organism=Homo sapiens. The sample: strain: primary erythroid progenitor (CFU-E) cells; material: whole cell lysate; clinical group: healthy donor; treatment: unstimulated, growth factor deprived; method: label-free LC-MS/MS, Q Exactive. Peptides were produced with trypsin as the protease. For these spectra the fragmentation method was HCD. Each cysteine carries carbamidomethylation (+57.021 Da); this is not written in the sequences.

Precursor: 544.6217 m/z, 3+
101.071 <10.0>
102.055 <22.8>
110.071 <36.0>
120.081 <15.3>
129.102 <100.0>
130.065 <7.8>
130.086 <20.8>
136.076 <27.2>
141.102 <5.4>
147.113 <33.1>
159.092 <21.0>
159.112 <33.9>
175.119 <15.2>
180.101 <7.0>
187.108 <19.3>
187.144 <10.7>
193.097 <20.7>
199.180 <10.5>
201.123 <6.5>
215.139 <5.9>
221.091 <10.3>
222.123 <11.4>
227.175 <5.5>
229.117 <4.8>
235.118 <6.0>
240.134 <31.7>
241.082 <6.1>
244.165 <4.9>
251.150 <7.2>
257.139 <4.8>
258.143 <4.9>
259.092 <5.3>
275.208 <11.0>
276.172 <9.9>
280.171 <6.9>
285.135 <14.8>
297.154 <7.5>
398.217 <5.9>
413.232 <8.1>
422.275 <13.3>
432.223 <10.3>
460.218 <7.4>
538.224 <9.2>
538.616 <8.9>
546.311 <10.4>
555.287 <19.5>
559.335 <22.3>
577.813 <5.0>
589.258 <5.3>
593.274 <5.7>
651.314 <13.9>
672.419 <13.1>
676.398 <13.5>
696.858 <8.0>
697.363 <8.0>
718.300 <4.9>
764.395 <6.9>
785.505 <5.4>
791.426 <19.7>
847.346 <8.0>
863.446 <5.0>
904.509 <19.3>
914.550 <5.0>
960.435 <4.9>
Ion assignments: imm(Q) (101.071) | imm(E) (102.055) | imm(H) (110.071) | imm(F) (120.081) | y1-H2O (129.102) | y1-NH3 (130.086) | imm(Y) (136.076) | y1 (147.113) | b2-H2O (222.123) | b2 (240.134) | y2 (275.208) | y4++ (280.171) | b3 (297.154) | int. IHF (398.217) | int. HFK (413.232) | y3 (422.275) | a4 (432.223) | b4 (460.218) | precursor-H2O+++ (538.616) | y4 (559.335) | y9-H2O++ (577.813) | b5 (589.258) | y5 (672.419) | y11++ (696.858) | y11++ isotope (697.363) | b6 (718.300) | y6 (785.505) | b7 (847.346) | y7 (914.550) | b8 (960.435)
Top candidate: [Gln->pyro-Glu]-QKGYEEEIIHFKK (0.99)
Modified residues: cyclisation to pyroglutamate on the N-terminus
Formula: C76H114N18O22
Monoisotopic mass: 1630.8355 Da
Protein: DNA repair protein RAD50 (RAD50, Q92878)
Position in protein: 1078-1090
Precursor neutral mass: 1630.843 Da
Order not shown by the fragments: Q1-K2